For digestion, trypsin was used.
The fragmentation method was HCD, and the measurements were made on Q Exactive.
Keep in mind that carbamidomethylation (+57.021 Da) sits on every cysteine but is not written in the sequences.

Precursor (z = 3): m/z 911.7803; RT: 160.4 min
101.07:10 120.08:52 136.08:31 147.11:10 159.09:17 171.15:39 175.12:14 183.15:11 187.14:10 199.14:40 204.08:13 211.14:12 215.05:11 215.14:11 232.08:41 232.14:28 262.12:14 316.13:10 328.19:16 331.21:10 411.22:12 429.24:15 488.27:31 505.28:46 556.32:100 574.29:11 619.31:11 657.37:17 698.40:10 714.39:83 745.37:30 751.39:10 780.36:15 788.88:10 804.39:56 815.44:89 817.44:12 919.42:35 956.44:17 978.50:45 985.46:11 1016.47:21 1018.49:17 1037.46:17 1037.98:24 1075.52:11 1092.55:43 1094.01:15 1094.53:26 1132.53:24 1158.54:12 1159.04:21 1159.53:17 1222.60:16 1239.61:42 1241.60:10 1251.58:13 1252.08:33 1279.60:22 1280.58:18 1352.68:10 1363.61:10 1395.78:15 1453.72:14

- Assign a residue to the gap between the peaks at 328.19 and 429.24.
  The separation is 101.05, consistent with threonine (T) at residue mass 101.05.

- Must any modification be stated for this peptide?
  No modification to report.

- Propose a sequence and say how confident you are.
  VVETYGMTEGNVTLFNYTGTPGAVGR, 0.99

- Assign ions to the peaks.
  556.32: y6, 815.44: y9, 714.39: y8, 120.08: imm. F, 978.50: y10, 1092.55: y11, 1239.61: y12, 199.14: b2, 171.15: a2, 136.08: imm. Y, 232.14: y2, 1280.58: b12, 657.37: y7, 328.19: b3, 429.24: b4, 780.36: b7, 175.12: y1, 262.12: int FN, 411.22: b4-H2O, 215.14: int TL, 574.29: b5-H2O, 1075.52: y11-NH3, 331.21: y3, 1363.61: b13-H2O, 187.14: int TL-CO